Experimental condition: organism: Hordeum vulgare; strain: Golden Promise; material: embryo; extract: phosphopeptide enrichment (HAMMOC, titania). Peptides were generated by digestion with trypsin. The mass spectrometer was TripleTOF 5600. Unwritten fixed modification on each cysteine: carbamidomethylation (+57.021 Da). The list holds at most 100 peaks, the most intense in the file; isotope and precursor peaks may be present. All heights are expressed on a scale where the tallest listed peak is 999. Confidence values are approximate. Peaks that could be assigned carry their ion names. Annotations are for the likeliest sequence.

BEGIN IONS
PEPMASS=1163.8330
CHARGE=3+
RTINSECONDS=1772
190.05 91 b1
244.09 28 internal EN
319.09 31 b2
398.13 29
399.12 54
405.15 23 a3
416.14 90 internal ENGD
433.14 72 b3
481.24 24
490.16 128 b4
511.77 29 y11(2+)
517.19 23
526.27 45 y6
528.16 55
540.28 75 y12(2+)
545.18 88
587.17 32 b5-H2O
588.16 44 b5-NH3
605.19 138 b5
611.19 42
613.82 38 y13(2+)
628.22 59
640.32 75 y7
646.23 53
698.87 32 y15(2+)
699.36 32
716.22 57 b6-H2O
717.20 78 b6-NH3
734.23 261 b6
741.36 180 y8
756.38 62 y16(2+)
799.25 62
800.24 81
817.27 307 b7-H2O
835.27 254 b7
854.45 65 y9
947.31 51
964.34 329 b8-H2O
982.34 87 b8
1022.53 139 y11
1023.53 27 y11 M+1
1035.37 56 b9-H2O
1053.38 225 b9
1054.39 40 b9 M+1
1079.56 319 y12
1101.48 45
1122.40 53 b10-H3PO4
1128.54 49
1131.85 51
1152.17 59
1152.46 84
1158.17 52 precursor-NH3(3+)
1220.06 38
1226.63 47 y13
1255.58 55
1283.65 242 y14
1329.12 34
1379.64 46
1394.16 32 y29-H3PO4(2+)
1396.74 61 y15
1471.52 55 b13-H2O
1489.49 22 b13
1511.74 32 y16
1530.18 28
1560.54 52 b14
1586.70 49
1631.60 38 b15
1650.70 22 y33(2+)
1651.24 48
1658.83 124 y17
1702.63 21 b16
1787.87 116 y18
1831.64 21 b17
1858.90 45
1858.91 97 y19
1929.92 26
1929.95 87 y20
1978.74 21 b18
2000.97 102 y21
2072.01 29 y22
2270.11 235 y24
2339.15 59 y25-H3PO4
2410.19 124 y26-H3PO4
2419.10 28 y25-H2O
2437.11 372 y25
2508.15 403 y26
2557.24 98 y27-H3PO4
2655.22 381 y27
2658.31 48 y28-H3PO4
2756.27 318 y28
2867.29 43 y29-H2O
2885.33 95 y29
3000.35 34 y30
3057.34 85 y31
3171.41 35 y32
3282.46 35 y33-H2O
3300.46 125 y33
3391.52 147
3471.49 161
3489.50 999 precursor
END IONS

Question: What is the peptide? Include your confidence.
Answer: (+42.01)-M(+15.99)ENGDETFAS(+79.97)PTAAAAEFDLGFGPALTNGGGHAK
Est. probability: 0.98
Could also be: none

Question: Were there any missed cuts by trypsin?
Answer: No, none.

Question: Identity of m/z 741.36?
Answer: The ion y8 accounts for m/z 741.36: the last 8 residues (TNGGGHAK), charge 1+.

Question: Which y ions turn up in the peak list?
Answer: y6, y7, y8, y9, y11, y12, y13, y14, y15, y16, y17, y18, y19, y20, y21, y22, y24, y25, y26, y27, y28, y29, y30, y31, y32 and y33.